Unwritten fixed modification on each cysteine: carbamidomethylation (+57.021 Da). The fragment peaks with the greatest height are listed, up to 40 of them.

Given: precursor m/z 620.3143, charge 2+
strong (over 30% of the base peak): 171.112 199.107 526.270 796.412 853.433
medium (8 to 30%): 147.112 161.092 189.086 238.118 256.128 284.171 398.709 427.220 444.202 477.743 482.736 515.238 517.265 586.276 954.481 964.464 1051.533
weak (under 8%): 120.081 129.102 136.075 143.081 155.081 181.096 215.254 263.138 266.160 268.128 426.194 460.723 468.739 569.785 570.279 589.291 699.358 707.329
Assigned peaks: 147.112: y1 | 284.171: y2 | 515.238: y4 | 586.276: y5 | 699.358: y6 | 398.709: y7++ | 853.433: y8 | 427.220: y8++ | 954.481: y9 | 477.743: y9++ | 1051.533: y10 | 526.270: y10++ | 569.785: y11++ | 189.086: b2 | 796.412: b9 | 129.102: y1-H2O | 266.160: y2-H2O | 468.739: y9-H2O++ | 517.265: y10-H2O++ | 268.128: b3-H2O | 426.194: b5-H2O | 161.092: a2 | 143.081: int. AA | 155.081: int. GP | 171.112: int. PT-CO | 181.096: int. PT-H2O | 199.107: int. PT | 238.118: int. PTG-H2O | 256.128: int. PTG
Peptide candidates: {"TSPTGPLAACHK": "99%"}
Molecular formula: C52H86N16O17S
Share of listed intensity explained: 88%
Cleavages seen: 11 of 11
Residues whose order the peaks leave open: none

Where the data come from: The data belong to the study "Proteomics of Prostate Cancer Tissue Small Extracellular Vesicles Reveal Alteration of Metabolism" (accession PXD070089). The sample was prepared from Mus musculus. Experimental condition: material: prostate tissue small extracellular vesicles; extract: ultracentrifugation with iodixanol density cushion. Peptides were generated by digestion with trypsin. MS/MS on Q Exactive HF, fragmentation by HCD.